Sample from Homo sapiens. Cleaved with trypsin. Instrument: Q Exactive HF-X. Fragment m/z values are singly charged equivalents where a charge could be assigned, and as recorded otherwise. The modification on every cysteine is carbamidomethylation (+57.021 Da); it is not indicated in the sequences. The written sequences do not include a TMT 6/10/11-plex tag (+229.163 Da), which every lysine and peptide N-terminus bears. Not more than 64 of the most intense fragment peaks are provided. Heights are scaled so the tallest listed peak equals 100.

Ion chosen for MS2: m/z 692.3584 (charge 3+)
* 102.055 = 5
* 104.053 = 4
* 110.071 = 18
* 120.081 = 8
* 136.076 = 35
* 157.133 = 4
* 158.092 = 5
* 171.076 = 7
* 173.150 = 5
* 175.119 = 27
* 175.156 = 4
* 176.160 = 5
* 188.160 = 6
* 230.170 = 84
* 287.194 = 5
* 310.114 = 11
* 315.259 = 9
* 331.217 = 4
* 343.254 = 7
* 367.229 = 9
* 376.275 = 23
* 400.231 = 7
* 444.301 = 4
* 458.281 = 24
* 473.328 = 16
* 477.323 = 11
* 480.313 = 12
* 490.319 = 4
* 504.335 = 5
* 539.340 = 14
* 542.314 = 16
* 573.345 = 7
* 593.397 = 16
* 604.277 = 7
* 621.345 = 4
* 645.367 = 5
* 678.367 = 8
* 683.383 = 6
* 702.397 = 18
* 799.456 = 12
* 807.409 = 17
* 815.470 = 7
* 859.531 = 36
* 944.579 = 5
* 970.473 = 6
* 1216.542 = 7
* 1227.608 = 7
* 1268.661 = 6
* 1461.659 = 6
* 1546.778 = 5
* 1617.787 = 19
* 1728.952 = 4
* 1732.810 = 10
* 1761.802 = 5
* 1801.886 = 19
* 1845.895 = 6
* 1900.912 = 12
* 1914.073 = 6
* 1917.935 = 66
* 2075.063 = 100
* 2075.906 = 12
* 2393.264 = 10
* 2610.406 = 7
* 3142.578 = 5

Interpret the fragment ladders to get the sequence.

Taking the precursor at m/z 692.3584 with its charge of 3+, we get a neutral mass of 2074.053 Da.

The y-ion series, read from the C-terminus, with a start of 19.018 (water plus a proton):
y1 175.119: +156.101 = R
y ion 859.531: +684.412 = residues left unassigned
y ion 1268.661: +409.130 = residues left unassigned
y ion 1617.787: +349.126 = a gap that fits W + Y (order open)
y ion 1732.810: +115.023 = D
Step from the last y ion to MH+: 342.25 = L/I with the terminal +229.16

b series | from N-terminus | start H+ (1.007):
b1 343.254: +342.247 = L/I with the terminal +229.16
b2 458.281: +115.027 = D
b3 621.345: +163.064 = Y
b4 678.367: +57.022 = G
b5 807.409: +129.042 = E
b6 970.473: +163.064 = Y
b8 1216.542: +246.069 = a gap that fits D + M (order open)
b ion 1801.886: +585.344 = residues left unassigned
Beyond the last b ion, up to the whole peptide (MH+, less water): 255.16 = a gap that fits R + V (order open)

The complement of y 175.119 lies 99.06 from b 1801.886: V

Putting the steps together: LDYGEY[246.069][585.344]VR. This is not a full sequence. Each L may be isoleucine.

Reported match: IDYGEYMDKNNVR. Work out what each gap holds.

246.069 Da is MD, whose residues add up to 246.067.
585.344 Da is K[TMT6plex]NN, whose residues add up to 585.344.
Its calculated mass is 2074.056 Da, and the precursor gives 2074.053.

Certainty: 0.99
Labelled peaks:
102.055 Imm-E
104.053 Imm-M
136.076 Imm-Y
158.092 y1-NH3
175.119 y1
230.170 tag ion
315.259 a1
343.254 b1
458.281 b2
621.345 b3
678.367 b4
807.409 b5
859.531 y5
970.473 b6
1216.542 b8
1268.661 y8
1617.787 y11
1732.810 y12
1801.886 b11
2075.063 parent